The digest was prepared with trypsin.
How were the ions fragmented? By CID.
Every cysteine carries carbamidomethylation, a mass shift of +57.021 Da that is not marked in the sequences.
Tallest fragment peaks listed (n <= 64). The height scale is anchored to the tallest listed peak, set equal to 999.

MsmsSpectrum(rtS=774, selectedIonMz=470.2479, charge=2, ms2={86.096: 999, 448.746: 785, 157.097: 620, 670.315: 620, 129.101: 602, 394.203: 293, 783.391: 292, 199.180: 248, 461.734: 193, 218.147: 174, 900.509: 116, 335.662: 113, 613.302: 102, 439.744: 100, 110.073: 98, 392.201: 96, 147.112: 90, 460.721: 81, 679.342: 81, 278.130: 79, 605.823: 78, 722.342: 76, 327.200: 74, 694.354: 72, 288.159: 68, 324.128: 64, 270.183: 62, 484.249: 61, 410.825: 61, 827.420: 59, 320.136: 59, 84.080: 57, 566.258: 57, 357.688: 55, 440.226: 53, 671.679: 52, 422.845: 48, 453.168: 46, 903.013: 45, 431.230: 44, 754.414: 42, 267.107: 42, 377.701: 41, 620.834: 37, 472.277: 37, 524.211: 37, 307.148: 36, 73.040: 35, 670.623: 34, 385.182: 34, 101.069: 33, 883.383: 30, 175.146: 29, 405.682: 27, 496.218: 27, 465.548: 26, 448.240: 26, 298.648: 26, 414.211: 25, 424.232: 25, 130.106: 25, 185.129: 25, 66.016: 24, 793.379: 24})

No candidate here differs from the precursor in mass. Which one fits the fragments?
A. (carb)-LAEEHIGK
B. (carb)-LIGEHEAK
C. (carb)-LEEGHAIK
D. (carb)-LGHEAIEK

Best fit: B

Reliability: 85%
Ion assignments:
- 84.08: K-NH3 immonium
- 86.10: L/I immonium
- 110.07: H immonium
- 129.10: a1
- 130.11: a1 M+1
- 147.11: y1
- 157.10: b1
- 218.15: y2
- 267.11: internal EH
- 270.18: b2
- 307.15: y5++
- 324.13: internal GEH
- 327.20: b3
- 335.66: y6++
- 392.20: y7++
- 453.17: internal GEHE
- 461.73: parent-NH3++
- 484.25: y4
- 613.30: y5
- 670.32: y6
- 722.34: b6
- 783.39: y7
- 793.38: b7